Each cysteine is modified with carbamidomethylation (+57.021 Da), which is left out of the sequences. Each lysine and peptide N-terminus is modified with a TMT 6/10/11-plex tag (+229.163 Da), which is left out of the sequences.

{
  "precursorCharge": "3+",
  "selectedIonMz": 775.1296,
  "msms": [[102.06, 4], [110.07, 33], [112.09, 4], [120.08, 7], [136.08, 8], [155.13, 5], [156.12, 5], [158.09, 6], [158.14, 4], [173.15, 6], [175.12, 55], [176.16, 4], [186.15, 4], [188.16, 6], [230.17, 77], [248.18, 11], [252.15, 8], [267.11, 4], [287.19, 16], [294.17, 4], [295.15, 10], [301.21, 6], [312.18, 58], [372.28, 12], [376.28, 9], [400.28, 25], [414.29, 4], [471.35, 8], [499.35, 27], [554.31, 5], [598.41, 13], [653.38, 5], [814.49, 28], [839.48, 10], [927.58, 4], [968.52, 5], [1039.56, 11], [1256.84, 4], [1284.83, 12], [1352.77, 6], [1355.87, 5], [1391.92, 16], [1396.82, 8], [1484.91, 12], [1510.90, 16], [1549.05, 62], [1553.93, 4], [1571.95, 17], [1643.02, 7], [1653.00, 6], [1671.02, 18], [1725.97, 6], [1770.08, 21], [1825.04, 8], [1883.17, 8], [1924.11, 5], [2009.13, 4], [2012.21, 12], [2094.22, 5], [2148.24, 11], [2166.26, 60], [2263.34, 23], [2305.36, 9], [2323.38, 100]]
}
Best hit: GLVVTDLKAESVVLEHR
How sure: 0.99
Molecular formula: C98[13C]8H181N25[15N]2O30; Precursor mass error: -0.3 ppm; Intensity explained: 69%; Backbone bonds with an ion: 15 of 16; Protein match: Chitinase domain-containing protein 1 (CHID1, Q9BWS9); Residues: 49-65; Taxon: Homo sapiens; Order not fixed by the main ion series: T5-D6
Interpreted peaks: parent = 2323.38; intact tag = 230.17; y2 = 312.18; y1 = 175.12; Imm-H = 110.07; b6 = 814.49; b3 = 499.35; b2 = 400.28; b13 = 1770.08; b12 = 1671.02; b11 = 1571.95; b1 = 287.19; b4 = 598.41; a2 = 372.28; b8 = 1284.83; b15 = 2012.21; b10 = 1484.91; y9 = 1039.56; y2-NH3 = 295.15; y7 = 839.48; y10 = 1396.82; a3 = 471.35; b14 = 1883.17; y14 = 1825.04; a12 = 1643.02; y13 = 1725.97; y1-NH3 = 158.09; b12-H2O = 1653.00; b9 = 1355.87; y8 = 968.52; y5 = 653.38; y15 = 1924.11; y4 = 554.31; b7 = 927.58; a8 = 1256.84; Imm-R-NH3 = 112.09; y2-H2O = 294.17; internal-EH = 267.11; b11-H2O = 1553.93; Imm-E = 102.06

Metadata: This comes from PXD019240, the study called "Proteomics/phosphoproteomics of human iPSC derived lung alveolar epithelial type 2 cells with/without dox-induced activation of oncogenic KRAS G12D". The sample material stems from Homo sapiens. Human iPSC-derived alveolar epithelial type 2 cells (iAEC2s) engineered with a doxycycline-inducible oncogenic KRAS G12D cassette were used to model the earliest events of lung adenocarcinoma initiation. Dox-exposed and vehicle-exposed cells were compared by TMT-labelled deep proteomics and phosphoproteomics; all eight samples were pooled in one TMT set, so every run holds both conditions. The sample: strain: iPSC line with NKX2-1 GFP and SFTPC tdTomato reporters; material: iPSC-derived alveolar epithelial type 2 cells; genotype: doxycycline-inducible KRAS G12D in AAVS1; extract: whole proteome; tmt mix: doxycycline vs vehicle. Proteolysis was carried out with trypsin. What were the spectra measured on? Q Exactive HF-X. Where isotope peaks gave a fragment's charge, it was converted to its singly charged m/z.